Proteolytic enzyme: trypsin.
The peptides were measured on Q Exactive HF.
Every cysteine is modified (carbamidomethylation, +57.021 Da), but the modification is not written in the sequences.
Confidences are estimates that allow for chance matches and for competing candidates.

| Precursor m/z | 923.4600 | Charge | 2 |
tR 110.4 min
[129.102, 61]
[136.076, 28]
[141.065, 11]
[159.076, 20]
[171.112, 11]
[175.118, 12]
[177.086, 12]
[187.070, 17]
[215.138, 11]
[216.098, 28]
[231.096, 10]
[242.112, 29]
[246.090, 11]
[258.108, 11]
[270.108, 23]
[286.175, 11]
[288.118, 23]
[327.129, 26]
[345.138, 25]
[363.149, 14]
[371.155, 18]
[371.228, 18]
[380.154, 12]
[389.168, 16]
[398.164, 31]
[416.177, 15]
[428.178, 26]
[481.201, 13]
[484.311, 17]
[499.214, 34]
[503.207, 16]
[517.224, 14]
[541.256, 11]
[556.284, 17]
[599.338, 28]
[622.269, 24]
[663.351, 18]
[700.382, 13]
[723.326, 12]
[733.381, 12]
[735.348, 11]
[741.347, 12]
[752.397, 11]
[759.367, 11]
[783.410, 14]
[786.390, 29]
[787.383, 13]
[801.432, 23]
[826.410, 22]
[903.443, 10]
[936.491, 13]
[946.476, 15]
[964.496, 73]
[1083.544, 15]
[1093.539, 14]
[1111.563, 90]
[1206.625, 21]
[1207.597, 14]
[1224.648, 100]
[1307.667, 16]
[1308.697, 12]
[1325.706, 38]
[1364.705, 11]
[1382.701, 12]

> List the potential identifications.
  KIELDTTYFLTGTEGAS	0.99

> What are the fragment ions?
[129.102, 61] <unknown>
[136.076, 28] <imm. Y>
[141.065, 11] <unknown>
[159.076, 20] <y2-H2O>
[171.112, 11] <unknown>
[175.118, 12] <unknown>
[177.086, 12] <y2>
[187.070, 17] <int. EG>
[215.138, 11] <int. LT>
[216.098, 28] <y3-H2O>
[231.096, 10] <int. TE>
[242.112, 29] <unknown>
[246.090, 11] <unknown>
[258.108, 11] <int. EGA>
[270.108, 23] <int. GTE-H2O>
[286.175, 11] <unknown>
[288.118, 23] <int. GTE>
[327.129, 26] <unknown>
[345.138, 25] <y4-H2O>
[363.149, 14] <y4>
[371.155, 18] <unknown>
[371.228, 18] <b3>
[380.154, 12] <unknown>
[389.168, 16] <int. TGTE>
[398.164, 31] <unknown>
[416.177, 15] <unknown>
[428.178, 26] <unknown>
[481.201, 13] <unknown>
[484.311, 17] <b4>
[499.214, 34] <unknown>
[503.207, 16] <y6-H2O>
[517.224, 14] <unknown>
[541.256, 11] <unknown>
[556.284, 17] <b9++>
[599.338, 28] <b5>
[622.269, 24] <y7>
[663.351, 18] <b11++>
[700.382, 13] <b6>
[723.326, 12] <unknown>
[733.381, 12] <b13-H2O++>
[735.348, 11] <y8>
[741.347, 12] <unknown>
[752.397, 11] <unknown>
[759.367, 11] <unknown>
[783.410, 14] <unknown>
[786.390, 29] <unknown>
[787.383, 13] <unknown>
[801.432, 23] <b7>
[826.410, 22] <b15-H2O++>
[903.443, 10] <unknown>
[936.491, 13] <unknown>
[946.476, 15] <b8-H2O>
[964.496, 73] <b8>
[1083.544, 15] <unknown>
[1093.539, 14] <unknown>
[1111.563, 90] <b9>
[1206.625, 21] <b10-H2O>
[1207.597, 14] <unknown>
[1224.648, 100] <b10>
[1307.667, 16] <unknown>
[1308.697, 12] <unknown>
[1325.706, 38] <b11>
[1364.705, 11] <b12-H2O>
[1382.701, 12] <unknown>